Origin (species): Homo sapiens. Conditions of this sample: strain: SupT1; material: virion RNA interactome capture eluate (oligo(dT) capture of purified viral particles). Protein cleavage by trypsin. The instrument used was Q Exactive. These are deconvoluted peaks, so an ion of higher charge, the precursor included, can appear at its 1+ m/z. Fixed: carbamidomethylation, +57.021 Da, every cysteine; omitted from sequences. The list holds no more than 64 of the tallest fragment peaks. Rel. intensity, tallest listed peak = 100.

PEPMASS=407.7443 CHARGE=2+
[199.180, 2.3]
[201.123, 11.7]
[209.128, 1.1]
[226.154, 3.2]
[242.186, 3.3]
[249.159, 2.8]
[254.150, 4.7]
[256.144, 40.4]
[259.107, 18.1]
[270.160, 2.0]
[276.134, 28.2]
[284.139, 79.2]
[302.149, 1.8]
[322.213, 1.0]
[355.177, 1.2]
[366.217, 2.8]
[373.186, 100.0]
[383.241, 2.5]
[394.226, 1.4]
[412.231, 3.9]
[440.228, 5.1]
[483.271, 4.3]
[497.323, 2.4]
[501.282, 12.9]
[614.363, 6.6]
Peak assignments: y2 +WA 276.134; y3 +P 373.186; y4 +K 501.282; y5 +L 614.363; b2 +SL 201.123; y3-H2O 355.177; y4-H2O 483.271; internal-KP 226.154; internal-LK 242.186; internal-PW-CO 256.144; internal-PW 284.139; internal-KPW 412.231
Proposed sequence: SLLKPWA (prob. 0.98)
Monoisotopic mass: 813.4749 Da; Precursor error: -1.0 ppm; Share of listed intensity explained: 86%; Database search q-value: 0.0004; Source protein: Extracellular glycoprotein lacritin (LACRT, Q9GZZ8); Order not shown by the fragments: S1-L2, W6-A7